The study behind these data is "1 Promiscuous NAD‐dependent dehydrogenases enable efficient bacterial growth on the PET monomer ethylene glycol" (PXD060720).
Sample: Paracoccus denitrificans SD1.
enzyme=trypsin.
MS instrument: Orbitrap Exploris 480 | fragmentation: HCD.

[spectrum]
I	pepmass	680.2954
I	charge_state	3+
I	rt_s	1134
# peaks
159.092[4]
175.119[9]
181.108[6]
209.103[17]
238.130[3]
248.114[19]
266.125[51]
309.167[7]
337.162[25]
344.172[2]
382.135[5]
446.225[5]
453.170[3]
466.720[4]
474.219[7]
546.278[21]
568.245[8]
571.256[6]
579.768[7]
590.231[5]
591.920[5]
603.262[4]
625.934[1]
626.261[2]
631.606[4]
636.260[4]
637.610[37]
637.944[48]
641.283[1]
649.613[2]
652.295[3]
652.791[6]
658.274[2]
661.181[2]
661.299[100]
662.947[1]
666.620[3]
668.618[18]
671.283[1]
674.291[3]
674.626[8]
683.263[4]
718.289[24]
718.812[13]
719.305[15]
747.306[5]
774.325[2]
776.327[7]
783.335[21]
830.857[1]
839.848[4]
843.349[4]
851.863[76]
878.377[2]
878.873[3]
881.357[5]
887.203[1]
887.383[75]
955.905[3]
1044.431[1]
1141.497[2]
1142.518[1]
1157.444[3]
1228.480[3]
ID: GAHAHEDYPERDDANWR
Reliability: 99%
Mods: none; Molecular formula: C86H119N29O30; Mass error: -1.7 ppm; Matched intensity: 88%; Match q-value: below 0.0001; Protein match: Succinate dehydrogenase flavoprotein subunit (sdhA, Q59661); Protein's organism: Paracoccus denitrificans; Precursor neutral mass: 2037.864 Da
Matched peaks: imm. W at 159.09, y1+ at 175.12, internal-AH-CO at 181.11, internal-AH at 209.10, a3+ at 238.13, b3-H2O+ at 248.11, b3+ at 266.13, a4+ at 309.17, b4+ at 337.16, y2-NH3+ at 344.17, internal-HED at 382.14, a5+ at 446.23, internal-AHED at 453.17, y7++ at 466.72, b5+ at 474.22, y4+ at 546.28, y9-NH3++ at 571.26, y9++ at 579.77, y14+++ at 591.92, b6+ at 603.26, y15+++ at 637.61, y15+++ isotope at 637.94, y10-H2O++ at 652.30, y10-NH3++ at 652.79, y5+ at 661.30, precursor-H2O+++ at 674.29, precursor-NH3+++ at 674.63, b7+ at 718.29, y11++ at 718.81, b13++ at 747.31, y6+ at 776.33, y12++ at 783.34, b15++ at 839.85, y13-NH3++ at 843.35, y13++ at 851.86, y14-H2O++ at 878.38, y14-NH3++ at 878.87, b8+ at 881.36, y14++ at 887.38, y15++ at 955.91, y9-NH3+ at 1141.50